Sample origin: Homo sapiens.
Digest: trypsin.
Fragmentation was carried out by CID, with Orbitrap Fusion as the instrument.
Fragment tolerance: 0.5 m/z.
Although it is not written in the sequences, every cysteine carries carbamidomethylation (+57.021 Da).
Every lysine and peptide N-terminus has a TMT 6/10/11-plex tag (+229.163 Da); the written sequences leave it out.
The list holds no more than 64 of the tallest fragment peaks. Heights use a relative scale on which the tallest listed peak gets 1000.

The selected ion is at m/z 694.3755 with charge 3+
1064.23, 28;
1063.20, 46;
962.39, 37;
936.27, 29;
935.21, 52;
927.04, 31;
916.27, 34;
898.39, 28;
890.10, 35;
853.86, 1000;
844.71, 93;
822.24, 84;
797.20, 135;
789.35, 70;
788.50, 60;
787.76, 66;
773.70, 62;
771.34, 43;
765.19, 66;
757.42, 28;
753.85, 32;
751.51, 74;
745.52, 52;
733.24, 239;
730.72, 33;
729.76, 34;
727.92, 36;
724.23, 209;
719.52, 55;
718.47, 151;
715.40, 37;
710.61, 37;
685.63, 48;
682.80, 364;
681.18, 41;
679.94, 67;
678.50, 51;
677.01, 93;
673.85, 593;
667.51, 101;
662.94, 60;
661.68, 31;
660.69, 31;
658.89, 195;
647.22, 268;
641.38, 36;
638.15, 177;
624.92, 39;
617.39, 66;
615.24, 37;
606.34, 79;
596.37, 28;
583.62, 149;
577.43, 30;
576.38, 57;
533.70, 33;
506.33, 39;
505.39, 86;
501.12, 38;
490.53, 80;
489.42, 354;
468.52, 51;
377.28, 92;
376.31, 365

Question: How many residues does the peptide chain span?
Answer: Residue count: 14.

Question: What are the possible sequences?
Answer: M[+15.9949]CADVLQQTATQIK, 0.99

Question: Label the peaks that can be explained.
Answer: y1 +K (376.31), y2 +I (489.42), y3 +Q (617.39), y4 +T (718.47), y10++ (679.94), b5 (822.24), b9++ (647.22), b10++ +A (682.80), b11++ +T (733.24), b12++ +Q (797.20), b13++ +I (853.86), b13-H2O++ or y13-NH3++ (844.71), y2 isotope (490.53), y4 isotope (719.52)

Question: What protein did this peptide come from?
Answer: Mediator of RNA polymerase II transcription subunit 24 (MED24, O75448), residues 673 to 686.

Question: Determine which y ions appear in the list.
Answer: y1, y2, y3, y4 and y10.

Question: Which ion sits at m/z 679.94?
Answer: The peak at m/z 679.94 comes from y10++, that is, the last 10 residues (VLQQTATQIK), charge 2+.